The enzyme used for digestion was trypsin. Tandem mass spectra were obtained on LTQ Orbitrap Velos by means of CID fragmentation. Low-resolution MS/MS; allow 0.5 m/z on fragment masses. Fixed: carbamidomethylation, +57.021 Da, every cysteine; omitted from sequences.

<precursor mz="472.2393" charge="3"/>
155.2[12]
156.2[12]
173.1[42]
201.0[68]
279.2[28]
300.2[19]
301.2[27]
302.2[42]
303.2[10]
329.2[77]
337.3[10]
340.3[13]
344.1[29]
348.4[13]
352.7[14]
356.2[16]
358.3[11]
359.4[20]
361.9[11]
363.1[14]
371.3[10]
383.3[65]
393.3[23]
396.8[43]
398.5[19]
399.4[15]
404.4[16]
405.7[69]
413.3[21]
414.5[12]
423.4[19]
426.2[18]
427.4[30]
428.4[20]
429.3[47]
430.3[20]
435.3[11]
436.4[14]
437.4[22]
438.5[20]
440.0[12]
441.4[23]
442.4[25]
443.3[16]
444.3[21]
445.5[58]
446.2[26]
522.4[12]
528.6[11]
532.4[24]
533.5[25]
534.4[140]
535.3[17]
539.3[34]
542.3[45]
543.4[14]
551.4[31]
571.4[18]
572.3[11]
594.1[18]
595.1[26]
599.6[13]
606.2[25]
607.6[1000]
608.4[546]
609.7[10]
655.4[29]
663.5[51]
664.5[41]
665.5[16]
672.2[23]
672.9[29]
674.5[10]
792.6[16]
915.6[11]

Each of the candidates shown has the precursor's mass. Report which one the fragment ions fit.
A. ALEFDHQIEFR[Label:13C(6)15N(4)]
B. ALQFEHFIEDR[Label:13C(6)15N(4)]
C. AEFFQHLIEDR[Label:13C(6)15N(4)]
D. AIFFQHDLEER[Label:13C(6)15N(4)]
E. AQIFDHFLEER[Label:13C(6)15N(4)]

C: AEFFQHLIEDR[Label:13C(6)15N(4)]. Totals of matched b and y ions: 3 for A, 7 for B, 12 for C, 7 for D and 6 for E.

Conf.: firm
Marked peaks: 429.3 = y3+ +EDR[Label:13C(6)15N(4)], 542.3 = y4+ +I, 655.4 = y5+ +L, 396.8 = y6++ +H, 534.4 = y8++ +FQ, 607.6 = y9++ +F, 201.0 = b2+ +AE, 437.4 = b7++, 173.1 = a2+, 543.4 = y4+ iso1